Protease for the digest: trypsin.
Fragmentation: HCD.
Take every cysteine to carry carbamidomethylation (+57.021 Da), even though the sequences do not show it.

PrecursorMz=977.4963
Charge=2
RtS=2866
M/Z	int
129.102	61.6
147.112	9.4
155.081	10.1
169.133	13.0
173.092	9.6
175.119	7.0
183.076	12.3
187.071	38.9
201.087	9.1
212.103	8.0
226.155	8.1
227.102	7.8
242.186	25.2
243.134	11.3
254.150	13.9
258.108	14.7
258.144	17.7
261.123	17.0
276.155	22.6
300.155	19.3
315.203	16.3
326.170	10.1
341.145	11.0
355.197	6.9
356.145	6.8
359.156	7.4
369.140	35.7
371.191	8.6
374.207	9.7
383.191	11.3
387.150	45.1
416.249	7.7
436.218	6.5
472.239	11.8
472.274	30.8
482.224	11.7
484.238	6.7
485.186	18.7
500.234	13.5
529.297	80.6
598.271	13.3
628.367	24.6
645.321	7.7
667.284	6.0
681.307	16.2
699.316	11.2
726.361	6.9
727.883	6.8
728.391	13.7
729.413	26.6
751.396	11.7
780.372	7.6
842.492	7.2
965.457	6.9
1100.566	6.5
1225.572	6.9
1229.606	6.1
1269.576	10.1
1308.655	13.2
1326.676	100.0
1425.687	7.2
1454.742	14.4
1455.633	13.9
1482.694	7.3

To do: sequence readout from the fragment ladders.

In neutral form, the 2+ precursor at m/z 977.4963 has a mass of 1952.978 Da.

y series, read from the C-terminus, beginning at water plus a proton (19.018):
y1 147.112: +128.094 = K
y2 276.155: +129.043 = maybe E
y4 472.274: +196.119 = possibly P + V
y5 529.297: +57.023 = G
y6 628.367: +99.070 = V
y7 729.413: +101.046 = T
y8 842.492: +113.079 = L/I
y10 1100.566: +258.074 = maybe E + E
y11 1229.606: +129.040 = E
y12 1326.676: +97.070 = P
Step from the last y ion to MH+: 627.31 = an unread stretch

The b series is read from the N-terminus and starts from a proton (1.007):
b2 201.087: +200.080 = possibly A + E
b3 258.108: +57.021 = G
b4 387.150: +129.042 = E
b5 500.234: +113.084 = L/I

b 500.234 plus y 1326.676 differs from the neutral mass plus two protons by 128.08 = K

Reading, N- to C-terminus: <200.080>GELKPE<258.074>LTVG<196.119><129.043>K (unresolved stretches are given as masses). Each L may be isoleucine.

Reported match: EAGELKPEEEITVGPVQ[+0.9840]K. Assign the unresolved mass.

200.080 = EA (calculated 200.080)
258.074 = EE (calculated 258.085)
196.119 = PV (calculated 196.121)
129.043 = Q[+0.9840] (calculated 129.043)
Total: 1952.994 Da calculated, 1952.978 Da from the precursor.

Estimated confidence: 90%
Fragment assignments: 129.10 is y1-H2O; 147.11 is y1; 155.08 is int GP; 173.09 is a2; 183.08 is b2-H2O; 187.07 is int GE; 201.09 is b2; 226.16 is int KP; 227.10 is int PE; 242.19 is int LK; 243.13 is int EL; 254.15 is int VGP; 258.11 is b3; 258.14 is y2-H2O; 276.16 is y2; 300.16 is int GEL; 326.17 is int PVQ[+0.9840]; 355.20 is int KPE; 356.15 is int PEE; 359.16 is a4; 369.14 is b4-H2O; 371.19 is int AGEL; 383.19 is int GPVQ[+0.9840]; 387.15 is b4; 472.24 is a5; 472.27 is y4; 482.22 is b5-H2O; 484.24 is int KPEE; 485.19 is int PEEE; 500.23 is b5; 529.30 is y5; 598.27 is int PEEEI; 628.37 is y6; 699.32 is int PEEEIT; 727.88 is y13²⁺; 729.41 is y7; 842.49 is y8; 965.46 is b9-H2O; 1100.57 is y10; 1229.61 is y11; 1326.68 is y12; 1425.69 is b13